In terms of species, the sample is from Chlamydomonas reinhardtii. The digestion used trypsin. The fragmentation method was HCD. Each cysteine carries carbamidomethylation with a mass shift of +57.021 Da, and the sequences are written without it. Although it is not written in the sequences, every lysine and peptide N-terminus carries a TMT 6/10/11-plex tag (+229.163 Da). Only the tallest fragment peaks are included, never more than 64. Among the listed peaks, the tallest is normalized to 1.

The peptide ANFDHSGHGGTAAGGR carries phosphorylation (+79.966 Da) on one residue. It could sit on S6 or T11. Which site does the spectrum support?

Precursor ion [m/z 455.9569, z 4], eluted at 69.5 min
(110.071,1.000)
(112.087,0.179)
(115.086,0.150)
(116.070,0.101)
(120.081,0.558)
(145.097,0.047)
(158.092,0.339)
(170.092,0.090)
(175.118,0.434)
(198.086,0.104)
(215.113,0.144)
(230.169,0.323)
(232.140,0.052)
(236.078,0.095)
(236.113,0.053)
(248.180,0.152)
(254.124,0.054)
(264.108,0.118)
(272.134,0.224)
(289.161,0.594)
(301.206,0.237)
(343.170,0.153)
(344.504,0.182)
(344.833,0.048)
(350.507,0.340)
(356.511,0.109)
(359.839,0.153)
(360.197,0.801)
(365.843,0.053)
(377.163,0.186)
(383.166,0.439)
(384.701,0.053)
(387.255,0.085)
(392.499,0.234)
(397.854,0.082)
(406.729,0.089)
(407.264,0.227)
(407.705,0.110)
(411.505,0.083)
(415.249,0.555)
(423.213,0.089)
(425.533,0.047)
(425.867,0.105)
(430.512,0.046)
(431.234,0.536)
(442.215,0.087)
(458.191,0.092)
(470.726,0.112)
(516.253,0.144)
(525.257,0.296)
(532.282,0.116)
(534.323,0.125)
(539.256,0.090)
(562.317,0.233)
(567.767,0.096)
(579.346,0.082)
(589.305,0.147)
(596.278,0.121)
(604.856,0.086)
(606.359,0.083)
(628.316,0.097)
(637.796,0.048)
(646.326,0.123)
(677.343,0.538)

There is a fit between b8+++ at 392.499, y7+ at 589.305 and y8+ at 646.326 and S6, and none between b8+++ at 392.499, y7+ at 589.305 and y8+ at 646.326 and T11. Result: site S6, ANFDHS[Phospho]GHGGTAAGGR.

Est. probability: 99%
Peak identities: 175.118 = y1+; 232.140 = y2+; 289.161 = y3+; 360.197 = y4+; 431.234 = y5+; 532.282 = y6+; 589.305 = y7+; 646.326 = y8+; 301.206 = b1+; 415.249 = b2+; 562.317 = b3+; 677.343 = b4+; 407.705 = b5++; 392.499 = b8+++; 411.505 = b9+++; 430.512 = b10+++; 158.092 = y1-NH3+; 215.113 = y2-NH3+; 272.134 = y3-NH3+; 343.170 = y4-NH3+; 628.316 = y8-H2O+; 442.215 = b6-H3PO4++; 470.726 = b7-H3PO4++; 539.256 = b8-H3PO4++; 567.767 = b9-H3PO4++; 596.278 = b10-H3PO4++; 387.255 = a2+; 534.323 = a3+; 110.071 = imm H; 112.087 = imm R-NH3; 120.081 = imm F; 230.169 = intact tag